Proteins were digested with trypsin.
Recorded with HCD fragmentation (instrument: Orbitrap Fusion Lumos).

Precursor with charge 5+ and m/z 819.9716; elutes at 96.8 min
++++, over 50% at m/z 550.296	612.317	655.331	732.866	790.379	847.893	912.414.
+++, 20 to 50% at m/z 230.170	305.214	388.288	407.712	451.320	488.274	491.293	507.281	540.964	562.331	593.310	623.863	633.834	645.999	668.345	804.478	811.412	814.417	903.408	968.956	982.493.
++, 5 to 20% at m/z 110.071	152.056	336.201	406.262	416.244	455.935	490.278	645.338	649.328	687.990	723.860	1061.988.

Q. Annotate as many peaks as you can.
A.
451.320 y_1 +K(tmtpro)
490.278 y_5++
633.834 y_8++ +GTE
491.293 b_1 +(tmtpro)-W
562.331 b_2 +A
814.417 b_4 +HD
407.712 b_4++
623.863 b_5++ +K(tmtpro)
416.244 b_5+++
687.990 b_12+++
668.345 y_9-H3PO4++
732.866 y_10-H3PO4++
790.379 y_11-H3PO4++
847.893 y_12-H3PO4++
912.414 y_13-H3PO4++
968.956 y_14-H3PO4++
1061.988 y_16-H3PO4++
982.493 b_12-H3PO4++
110.071 H immonium
305.214 cleaved tag

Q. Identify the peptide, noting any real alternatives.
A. (tmtpro)-WAHDK(tmtpro)FS(ph)GEEGEIEDDES(ph)GTENREEK(tmtpro)
Estimated confidence: good, 90%
Competing matches: (tmtpro)-WAHDK(tmtpro)FS(ph)GEEGEIEDDESGT(ph)ENREEK(tmtpro), speculative, 10%
The site of the modification is ambiguous.